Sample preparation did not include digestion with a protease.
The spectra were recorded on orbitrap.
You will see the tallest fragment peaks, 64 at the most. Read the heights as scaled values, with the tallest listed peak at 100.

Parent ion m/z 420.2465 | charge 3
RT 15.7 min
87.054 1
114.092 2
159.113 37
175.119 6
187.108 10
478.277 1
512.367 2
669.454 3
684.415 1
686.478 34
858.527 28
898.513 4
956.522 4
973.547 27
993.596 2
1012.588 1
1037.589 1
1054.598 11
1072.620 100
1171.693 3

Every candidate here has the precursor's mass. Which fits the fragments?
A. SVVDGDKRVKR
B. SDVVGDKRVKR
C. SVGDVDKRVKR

(A)
Matches (b and y ions) = 8 for A, 5 for B and 6 for C.

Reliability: 99%
What each peak is: a(2) = 159.113 | y(1) = 175.119 | b(2) = 187.108 | y(8)-H2O^2 = 478.277 | internal KRVK = 512.367 | y(5)-NH3 = 669.454 | y(5) = 686.478 | y(7) = 858.527 | b(9) = 956.522 | y(8) = 973.547 | y(9) = 1072.620 | y(10) = 1171.693